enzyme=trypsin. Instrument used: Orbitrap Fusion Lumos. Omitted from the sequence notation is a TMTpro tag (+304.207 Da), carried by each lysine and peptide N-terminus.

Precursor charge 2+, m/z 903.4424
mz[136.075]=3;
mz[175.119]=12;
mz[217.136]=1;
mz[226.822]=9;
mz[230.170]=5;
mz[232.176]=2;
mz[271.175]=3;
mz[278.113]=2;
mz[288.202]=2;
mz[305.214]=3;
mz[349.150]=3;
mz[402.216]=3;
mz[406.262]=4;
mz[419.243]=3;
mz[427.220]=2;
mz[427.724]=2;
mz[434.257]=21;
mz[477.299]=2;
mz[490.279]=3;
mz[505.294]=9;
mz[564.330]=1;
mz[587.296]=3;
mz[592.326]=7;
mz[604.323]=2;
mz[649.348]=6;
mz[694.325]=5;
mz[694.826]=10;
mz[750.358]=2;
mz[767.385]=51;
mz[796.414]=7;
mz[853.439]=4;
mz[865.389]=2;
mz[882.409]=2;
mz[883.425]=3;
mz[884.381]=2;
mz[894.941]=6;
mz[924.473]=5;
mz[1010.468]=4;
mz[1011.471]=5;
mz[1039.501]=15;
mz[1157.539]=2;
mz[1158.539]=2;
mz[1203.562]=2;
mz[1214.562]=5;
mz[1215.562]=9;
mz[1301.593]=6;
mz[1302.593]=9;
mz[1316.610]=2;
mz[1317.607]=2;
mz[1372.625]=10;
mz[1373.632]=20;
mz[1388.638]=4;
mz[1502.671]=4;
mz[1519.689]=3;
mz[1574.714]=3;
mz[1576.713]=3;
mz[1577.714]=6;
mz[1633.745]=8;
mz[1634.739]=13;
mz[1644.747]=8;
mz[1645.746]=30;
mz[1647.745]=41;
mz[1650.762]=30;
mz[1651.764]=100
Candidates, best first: {"EASGFGADYNAMIR": "very high, 99%"}
Elemental formula: C72[13C]7H121N19[15N]2O25S
Monoisotopic mass: 1804.8739 Da
Matched intensity: 41%
Cleavages seen: 13 of 13
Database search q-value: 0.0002
Neutral mass: 1804.870 Da
Residues the ladder does not order: none
Peak identities:
m/z 136.075: immonium Y
m/z 175.119: y1
m/z 271.175: y2-17
m/z 288.202: y2
m/z 305.214: cleaved tag
m/z 349.150: int. YNA
m/z 402.216: y3-17
m/z 406.262: a1
m/z 419.243: y3
m/z 434.257: b1
m/z 477.299: a2
m/z 490.279: y4
m/z 505.294: b2
m/z 564.330: a3
m/z 587.296: y5-17
m/z 592.326: b3
m/z 604.323: y5
m/z 649.348: b4
m/z 750.358: y6-17
m/z 767.385: y6
m/z 796.414: b5
m/z 853.439: b6
m/z 865.389: y7-17
m/z 882.409: y7
m/z 924.473: b7
m/z 1010.468: y9
m/z 1011.471: y9 iso1
m/z 1039.501: b8
m/z 1157.539: y10
m/z 1158.539: y10 iso1
m/z 1214.562: y11
m/z 1301.593: y12
m/z 1302.593: y12 iso1
m/z 1316.610: b10
m/z 1317.607: b10 iso1
m/z 1372.625: y13